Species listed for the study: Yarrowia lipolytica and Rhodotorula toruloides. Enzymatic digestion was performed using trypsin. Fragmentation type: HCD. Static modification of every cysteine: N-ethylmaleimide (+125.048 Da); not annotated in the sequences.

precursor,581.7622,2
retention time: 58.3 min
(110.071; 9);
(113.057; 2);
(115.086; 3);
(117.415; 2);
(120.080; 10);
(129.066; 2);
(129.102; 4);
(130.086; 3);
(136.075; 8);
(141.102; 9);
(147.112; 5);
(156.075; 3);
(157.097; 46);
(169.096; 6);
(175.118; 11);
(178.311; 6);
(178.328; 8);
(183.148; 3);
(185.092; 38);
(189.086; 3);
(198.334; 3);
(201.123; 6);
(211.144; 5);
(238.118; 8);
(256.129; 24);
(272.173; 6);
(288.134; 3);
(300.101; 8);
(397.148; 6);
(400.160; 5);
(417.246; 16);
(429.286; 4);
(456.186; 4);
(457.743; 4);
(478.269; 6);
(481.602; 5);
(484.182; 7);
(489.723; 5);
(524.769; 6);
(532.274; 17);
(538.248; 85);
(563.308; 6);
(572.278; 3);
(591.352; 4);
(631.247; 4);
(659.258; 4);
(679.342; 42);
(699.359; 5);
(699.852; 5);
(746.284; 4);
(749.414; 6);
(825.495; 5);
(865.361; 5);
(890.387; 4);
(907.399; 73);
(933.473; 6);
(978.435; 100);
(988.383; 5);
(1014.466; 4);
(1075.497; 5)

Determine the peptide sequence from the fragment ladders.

For the precursor at m/z 581.7622 in charge state 2+, the neutral mass is 1161.510 Da.

Take water plus a proton (19.018) as the start and read the y series from the C-terminus:
y1 175.118: +156.100 = R
y3 417.246: +242.128 = a mass that would fit E + L/I, or K + N
y4 532.274: +115.028 = D
y5 679.342: +147.068 = F
y6 907.399: +228.057 = C(+125.05)
y7 978.435: +71.036 = A
y8 1075.497: +97.062 = P
Remainder from the last y ion to MH+: 87.02 = S

In the b series, reading runs from the N-terminus and begins at a proton (1.007):
b2 185.092: +184.085 = a mass that would fit P + S
b3 256.129: +71.037 = A
b4 484.182: +228.053 = C(+125.05)
b5 631.247: +147.065 = F
b6 746.284: +115.037 = D
How far from the last b ion to MH+ minus water? 398.22 = a gap, not read here

Together the steps give SPACFD<242.128>R, with each open stretch written as its mass.

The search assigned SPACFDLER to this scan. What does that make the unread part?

242.128 = LE (calculated 242.127)
Whole peptide: calculated 1161.512 Da, measured 1161.510.

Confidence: 0.99
Annotation: imm. F (120.080), int. PA-CO (141.102), a2 (157.097), int. PA (169.096), y1 (175.118), b2 (185.092), b3-H2O (238.118), b3 (256.129), int. AC (300.101), y3 (417.246), b4 (484.182), y7 2+ (489.723), y4 (532.274), y8 2+ (538.248), b5 (631.247), y5 (679.342), b6 (746.284), y6 (907.399), y7 (978.435), y8 (1075.497)